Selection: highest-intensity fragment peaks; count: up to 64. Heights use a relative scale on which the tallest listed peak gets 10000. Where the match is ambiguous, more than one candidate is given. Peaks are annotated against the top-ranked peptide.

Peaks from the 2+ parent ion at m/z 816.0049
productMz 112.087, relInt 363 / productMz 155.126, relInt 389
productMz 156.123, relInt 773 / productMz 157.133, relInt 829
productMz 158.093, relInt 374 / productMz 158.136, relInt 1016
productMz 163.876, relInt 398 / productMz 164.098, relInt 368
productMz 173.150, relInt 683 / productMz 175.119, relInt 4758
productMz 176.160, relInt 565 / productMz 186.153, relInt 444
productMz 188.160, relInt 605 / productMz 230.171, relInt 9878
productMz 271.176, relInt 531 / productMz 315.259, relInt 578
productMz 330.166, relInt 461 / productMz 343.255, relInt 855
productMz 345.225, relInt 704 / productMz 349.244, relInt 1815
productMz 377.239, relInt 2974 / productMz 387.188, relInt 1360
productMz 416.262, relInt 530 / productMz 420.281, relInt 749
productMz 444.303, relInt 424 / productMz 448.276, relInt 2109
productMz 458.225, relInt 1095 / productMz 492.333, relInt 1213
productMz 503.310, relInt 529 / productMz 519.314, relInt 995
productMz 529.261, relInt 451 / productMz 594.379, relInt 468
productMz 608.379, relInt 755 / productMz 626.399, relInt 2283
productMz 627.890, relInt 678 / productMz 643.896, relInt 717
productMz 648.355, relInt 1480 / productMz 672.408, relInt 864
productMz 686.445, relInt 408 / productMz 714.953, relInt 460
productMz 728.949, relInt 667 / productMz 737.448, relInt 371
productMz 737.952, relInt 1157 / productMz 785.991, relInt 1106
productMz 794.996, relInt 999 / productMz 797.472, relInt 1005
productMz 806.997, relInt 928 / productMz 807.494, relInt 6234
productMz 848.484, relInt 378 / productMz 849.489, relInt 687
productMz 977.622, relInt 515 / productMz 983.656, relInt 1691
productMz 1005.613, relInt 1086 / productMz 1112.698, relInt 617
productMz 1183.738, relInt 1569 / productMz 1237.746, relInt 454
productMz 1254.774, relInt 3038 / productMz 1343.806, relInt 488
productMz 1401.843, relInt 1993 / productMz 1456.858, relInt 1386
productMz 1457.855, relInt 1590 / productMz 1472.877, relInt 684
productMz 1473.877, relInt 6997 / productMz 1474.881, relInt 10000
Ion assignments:
y1: 175.119
y3: 345.225
y4: 416.262
y6: 626.399
y7: 983.656
y7^2: 492.333
y8: 1112.698
y9: 1183.738
y10: 1254.774
y10^2: 627.890
b1: 377.239
b2: 448.276
b3: 519.314
b4: 648.355
b5: 1005.613
b5^2: 503.310
b7^2: 608.379
b8^2: 643.896
b9: 1343.806
b9^2: 672.408
b10^2: 728.949
y1-17: 158.093
y2-17: 271.176
y10-17: 1237.746
a1: 349.244
a2: 420.281
a5: 977.622
precursor-18^2: 806.997
precursor-17^2: 807.494
imm. R-17: 112.087
cleaved tag: 230.171
Call: [+229.1629]-FAAEK[+229.1629]PLAGIR
Match probability: 99%
Other contenders: -
Elemental formula: C70[13C]8H129N17[15N]2O18
Theoretical neutral mass: 1629.9972 Da
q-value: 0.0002
Observed mass: 1629.995 Da
Residues the ladder does not order: P6-L7

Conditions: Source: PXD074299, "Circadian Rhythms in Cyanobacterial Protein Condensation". Sample: Synechococcus elongatus PCC 7942 = FACHB-805. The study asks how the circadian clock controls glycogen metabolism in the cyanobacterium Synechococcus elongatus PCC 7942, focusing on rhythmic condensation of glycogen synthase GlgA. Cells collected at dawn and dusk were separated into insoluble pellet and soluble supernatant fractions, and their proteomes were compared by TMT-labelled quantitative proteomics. Recorded for this sample: strain: PCC 7942; time: dusk; extract: insoluble pellet fraction. Peptides were generated by digestion with trypsin. Fragmentation: HCD; instrument: Orbitrap Fusion Lumos.